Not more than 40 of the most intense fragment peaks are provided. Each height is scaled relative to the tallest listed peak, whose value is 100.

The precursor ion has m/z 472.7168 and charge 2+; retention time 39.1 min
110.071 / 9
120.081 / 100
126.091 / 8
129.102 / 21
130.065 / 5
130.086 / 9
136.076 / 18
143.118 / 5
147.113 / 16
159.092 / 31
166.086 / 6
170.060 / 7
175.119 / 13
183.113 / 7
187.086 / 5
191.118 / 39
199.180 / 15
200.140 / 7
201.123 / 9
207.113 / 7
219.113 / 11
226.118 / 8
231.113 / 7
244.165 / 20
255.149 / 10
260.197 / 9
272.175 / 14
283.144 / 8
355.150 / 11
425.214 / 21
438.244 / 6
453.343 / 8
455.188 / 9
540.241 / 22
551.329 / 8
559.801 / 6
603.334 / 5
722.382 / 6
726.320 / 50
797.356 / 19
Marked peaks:
ion	m/z
imm. F	120.081
imm. Y	136.076
imm. W	159.092
y1	175.119
a2	191.118
b2	219.113
y5-NH3(2+)	355.150
y3	425.214
y4	540.241
y5	726.320
y6	797.356
ID: FAWDSYR
Match confidence: very strong, 99%
PTMs: none; Formula: C45H57N11O12; Calculated monoisotopic mass: 943.4188 Da; Intensity explained: 56%; Measured neutral mass: 943.419 Da; Residues whose order the peaks leave open: S5-Y6

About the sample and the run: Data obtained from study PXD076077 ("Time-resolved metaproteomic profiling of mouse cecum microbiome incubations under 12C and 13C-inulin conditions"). Digested with trypsin. Peptides were fragmented with HCD and the spectra were recorded on Orbitrap Fusion.